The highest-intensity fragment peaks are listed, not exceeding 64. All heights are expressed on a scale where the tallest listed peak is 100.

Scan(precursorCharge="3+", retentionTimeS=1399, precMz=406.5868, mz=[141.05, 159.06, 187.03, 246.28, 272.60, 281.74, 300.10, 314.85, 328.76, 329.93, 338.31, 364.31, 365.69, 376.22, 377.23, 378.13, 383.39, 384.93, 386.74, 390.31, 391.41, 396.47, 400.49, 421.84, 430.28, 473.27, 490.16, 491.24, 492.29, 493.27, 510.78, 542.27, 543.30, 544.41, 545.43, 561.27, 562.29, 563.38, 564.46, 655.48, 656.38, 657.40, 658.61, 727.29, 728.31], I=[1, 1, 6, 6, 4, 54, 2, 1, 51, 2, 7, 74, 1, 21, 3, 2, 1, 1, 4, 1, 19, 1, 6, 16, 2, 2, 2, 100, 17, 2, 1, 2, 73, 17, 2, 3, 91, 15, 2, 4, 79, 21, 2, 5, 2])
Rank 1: [TMT6plex]-AEIIADK[TMT6plex], 99%
Modifications: a TMT 6/10/11-plex tag on the N-terminus and a TMT 6/10/11-plex tag on K7 | Chemical formula: C49[13C]8H98N10[15N]2O16 | Monoisotopic mass: 1216.7433 Da | Mass error: -3.9 ppm | Intensity explained: 89% | Backbone bonds with an ion: 5 of 6 | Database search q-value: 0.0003 | From protein: Heterogeneous nuclear ribonucleoprotein A0 (HNRNPA0, Q13151) | Location: 127-133 | Organism: Homo sapiens | Residues the ladder does not order: A1-E2
Fragment ions:
- y1, 376.22
- y2, 491.24
- y2(2+), 246.28
- y3, 562.29
- y3(2+), 281.74
- y4(2+), 338.31
- b2, 430.28
- b3, 543.30
- b4, 656.38
- b4(2+), 328.76
- b5, 727.29
- b5(2+), 364.31
- b6(2+), 421.84
- y1 iso1, 377.23
- y2 iso1, 492.29
- b3 iso1, 544.41
- y3 iso1, 563.38
- b4 iso1, 657.40
- b5 iso1, 728.31

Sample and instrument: The sample comes from Homo sapiens. The sample: material: nuclear lysate; extract: streptavidin enrichment of biotin-tagged chromatin proteins. Protein digestion was performed with trypsin. Mass spectrometer LTQ Orbitrap, fragmentation CID. MS2 resolution: low (0.5 m/z tolerance).